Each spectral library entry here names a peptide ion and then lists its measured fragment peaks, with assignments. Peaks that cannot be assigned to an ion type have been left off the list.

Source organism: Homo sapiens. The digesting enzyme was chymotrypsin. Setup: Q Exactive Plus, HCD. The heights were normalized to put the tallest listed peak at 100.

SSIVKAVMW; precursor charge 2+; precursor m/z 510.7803
[104.0531,42.7] = Imm-M
[147.0760,28.5] = a2
[159.0912,35.5] = Imm-W
[175.0712,26.9] = b2
[205.0968,100.0] = y1
[270.1448,33.9] = b3-18
[288.1559,26.5] = b3
[299.2061,11.8] = VKA internal
[302.1519,7.6] = AVM internal
[336.1356,24.3] = y2
[387.2253,15.5] = b4
[398.2755,8.8] = VKAV internal
[412.2910,7.2] = IVKA internal
[430.2483,30.7] = KAVM internal
[515.3180,6.8] = b5
[568.3444,9.1] = b6-18
[586.3584,26.4] = b6
[634.3380,22.6] = y5
[685.4231,33.8] = b7
[733.4041,26.6] = y6
[816.4589,9.4] = b8
[846.4816,8.4] = y7
Estimated confidence: 0.99

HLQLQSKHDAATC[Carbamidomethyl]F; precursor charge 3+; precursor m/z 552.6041
[101.0712,8.8] = Imm-Q
[110.0715,100.0] = Imm-H
[120.0809,85.0] = Imm-F
[133.0429,53.6] = Imm-C(cam)
[166.0860,75.3] = y1
[223.1550,48.4] = a2
[242.1498,7.5] = LQ internal
[251.1499,79.5] = b2
[301.6731,8.2] = b5-18^2
[308.1058,11.8] = y2-18
[326.1163,29.4] = y2
[361.1979,13.9] = b3-18
[379.2094,13.1] = b3
[492.2957,12.2] = b4
[544.2819,16.6] = b9^2
[579.8044,18.3] = b10^2
[606.3089,7.5] = b11-18^2
[615.3239,33.1] = b11^2
[656.8422,30.0] = b12-18^2
[665.8479,29.2] = b12^2
[707.3800,9.7] = b6
Estimated confidence: 0.99

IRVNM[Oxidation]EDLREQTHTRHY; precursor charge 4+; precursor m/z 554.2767
[110.0716,42.8] = Imm-H
[136.0757,91.6] = Imm-Y
[182.0811,18.4] = y1
[253.1658,7.9] = b2-17
[319.1411,5.9] = y2
[357.1786,5.6] = y5^2
[447.5649,100.0] = y10^3
[455.3082,4.9] = a4
[475.2421,5.1] = y3
[483.3047,10.3] = b4
[538.2767,79.6] = parent-64^4
[538.5272,91.5] = parent-64^4 13C
[549.7740,32.1] = parent-18^4
[550.0226,39.5] = parent-17^4
[576.2891,31.6] = y4
[632.6542,7.6] = b15^3
[632.9892,11.5] = b15^3 13C
[670.8441,6.2] = y10^2
[678.3411,15.2] = b16^3
[700.8485,7.1] = b11^2
[713.3452,10.8] = y5
[728.3577,9.2] = y11^2
[751.3759,9.1] = b12^2
[810.4112,41.1] = b7-64
[874.4085,36.4] = b7
Estimated confidence: 0.99